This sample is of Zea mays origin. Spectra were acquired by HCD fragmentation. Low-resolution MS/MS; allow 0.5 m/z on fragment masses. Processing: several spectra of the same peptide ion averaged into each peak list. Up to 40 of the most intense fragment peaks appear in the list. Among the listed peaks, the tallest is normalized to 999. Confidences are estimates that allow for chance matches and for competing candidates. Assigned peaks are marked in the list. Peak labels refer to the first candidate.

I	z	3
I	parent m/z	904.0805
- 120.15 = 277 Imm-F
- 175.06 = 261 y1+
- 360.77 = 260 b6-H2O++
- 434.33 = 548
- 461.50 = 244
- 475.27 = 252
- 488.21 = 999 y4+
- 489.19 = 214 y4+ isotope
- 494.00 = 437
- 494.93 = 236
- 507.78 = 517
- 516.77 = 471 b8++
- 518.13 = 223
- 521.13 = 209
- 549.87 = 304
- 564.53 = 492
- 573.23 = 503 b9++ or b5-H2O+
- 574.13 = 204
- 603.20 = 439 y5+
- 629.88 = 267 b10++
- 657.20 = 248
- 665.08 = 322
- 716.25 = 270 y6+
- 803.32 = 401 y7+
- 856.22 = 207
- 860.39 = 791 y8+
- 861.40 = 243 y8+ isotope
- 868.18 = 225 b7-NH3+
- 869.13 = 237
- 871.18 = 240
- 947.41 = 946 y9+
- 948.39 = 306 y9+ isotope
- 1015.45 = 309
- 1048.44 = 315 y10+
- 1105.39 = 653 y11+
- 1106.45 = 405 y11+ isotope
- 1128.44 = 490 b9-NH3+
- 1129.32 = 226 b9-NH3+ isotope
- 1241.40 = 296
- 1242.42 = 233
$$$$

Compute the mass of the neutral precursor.
It is 2709.220 Da, since (m/z − 1.00728) × 3 gives that value.

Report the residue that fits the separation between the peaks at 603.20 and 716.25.
The peaks are 113.05 apart, matching leucine or isoleucine (L/I) with residue mass 113.08.

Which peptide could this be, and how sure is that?
  QPEHVM[+15.9949]M[+15.9949]FLLAEM[+15.9949]GTSGSLDGQQR (confidence 99%)